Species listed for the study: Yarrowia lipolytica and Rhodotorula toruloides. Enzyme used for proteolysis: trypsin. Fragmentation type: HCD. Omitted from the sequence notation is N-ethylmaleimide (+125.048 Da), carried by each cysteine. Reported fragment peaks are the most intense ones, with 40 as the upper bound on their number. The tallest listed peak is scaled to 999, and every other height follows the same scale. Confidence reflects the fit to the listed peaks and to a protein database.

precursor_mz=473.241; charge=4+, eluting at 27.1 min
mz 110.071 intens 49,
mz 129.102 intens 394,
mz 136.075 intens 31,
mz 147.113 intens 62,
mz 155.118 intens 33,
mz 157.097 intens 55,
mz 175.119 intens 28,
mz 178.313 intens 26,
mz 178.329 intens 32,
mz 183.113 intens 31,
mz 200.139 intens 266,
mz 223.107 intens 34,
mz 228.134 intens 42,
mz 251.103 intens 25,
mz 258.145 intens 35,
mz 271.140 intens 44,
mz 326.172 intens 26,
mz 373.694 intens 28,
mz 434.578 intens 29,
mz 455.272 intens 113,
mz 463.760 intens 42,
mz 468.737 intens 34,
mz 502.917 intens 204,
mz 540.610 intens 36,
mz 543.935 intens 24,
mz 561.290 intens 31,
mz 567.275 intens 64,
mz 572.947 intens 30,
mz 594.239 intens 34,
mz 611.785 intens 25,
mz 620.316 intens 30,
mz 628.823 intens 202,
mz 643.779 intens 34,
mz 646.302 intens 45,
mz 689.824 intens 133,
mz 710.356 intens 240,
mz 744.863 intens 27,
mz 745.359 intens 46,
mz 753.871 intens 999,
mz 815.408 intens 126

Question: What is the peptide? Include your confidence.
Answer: GVNISYGRPAEGQEERK (secure)

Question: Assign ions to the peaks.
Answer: 147.113: y1, 561.290: y4, 373.694: y6^2, 628.823: y11^2, 710.356: y12^2, 753.871: y13^2, 502.917: y13^3, 540.610: y14^3, 157.097: b2, 271.140: b3, 620.316: y11-NH3^2, 744.863: y13-H2O^2, 745.359: y13-NH3^2, 129.102: a2, 468.737: precursor-H2O^4, 200.139: internal NI-CO, 223.107: internal SY-CO, 228.134: internal NI, 251.103: internal SY, 136.075: immonium Y